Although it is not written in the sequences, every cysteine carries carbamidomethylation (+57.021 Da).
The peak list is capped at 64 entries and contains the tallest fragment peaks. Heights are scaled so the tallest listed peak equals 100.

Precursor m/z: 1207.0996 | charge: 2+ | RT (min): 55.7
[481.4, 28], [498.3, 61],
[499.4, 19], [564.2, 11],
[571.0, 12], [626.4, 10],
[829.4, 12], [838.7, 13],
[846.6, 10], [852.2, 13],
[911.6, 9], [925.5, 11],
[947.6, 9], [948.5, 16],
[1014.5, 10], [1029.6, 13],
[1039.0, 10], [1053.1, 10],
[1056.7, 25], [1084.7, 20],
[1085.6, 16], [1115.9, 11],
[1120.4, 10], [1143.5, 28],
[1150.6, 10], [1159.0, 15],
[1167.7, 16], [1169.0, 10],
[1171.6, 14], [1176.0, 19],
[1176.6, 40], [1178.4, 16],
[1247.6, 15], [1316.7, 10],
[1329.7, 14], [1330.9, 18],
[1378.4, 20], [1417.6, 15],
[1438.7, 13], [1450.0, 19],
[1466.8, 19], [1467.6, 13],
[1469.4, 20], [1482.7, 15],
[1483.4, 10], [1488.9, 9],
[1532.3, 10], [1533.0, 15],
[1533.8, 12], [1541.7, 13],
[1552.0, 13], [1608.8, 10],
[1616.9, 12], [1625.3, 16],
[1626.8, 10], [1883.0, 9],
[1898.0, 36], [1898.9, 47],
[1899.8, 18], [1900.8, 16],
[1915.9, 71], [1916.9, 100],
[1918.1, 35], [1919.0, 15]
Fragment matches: 481.4 = b4-NH3 | 498.3 = b4 | 499.4 = b4 iso1 | 564.2 = y5-NH3 | 626.4 = b5 | 829.4 = b7-NH3 | 846.6 = b7 | 925.5 = y9 | 947.6 = b8 | 1056.7 = a9 | 1084.7 = b9 | 1085.6 = b9 iso1 | 1247.6 = b10 | 1329.7 = y12 | 1466.8 = y13 | 1488.9 = b12 | 1898.9 = y17-NH3 | 1899.8 = y17-NH3 iso1 | 1915.9 = y17 | 1916.9 = y17 iso1
Rank 1: RLIDQYGTHYLQSGSLGGEYR
Assignment confidence: 99%
Mods: none
Molecular formula: C106H161N31O34
Share of listed intensity explained: 44%
Bond coverage: 7 of 20
Observed mass: 2412.185 Da
Residues the ladder does not order: R1-D4, Y6-G7, L11-Q12, S13-R21

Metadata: The specimen is from Homo sapiens. Recorded for this sample: material: blood plasma, immunodepleted of 14 abundant proteins. The digesting enzyme was trypsin. MS instrument: LTQ Orbitrap Elite | fragmentation: CID. Fragment m/z values are accurate only to about 0.5.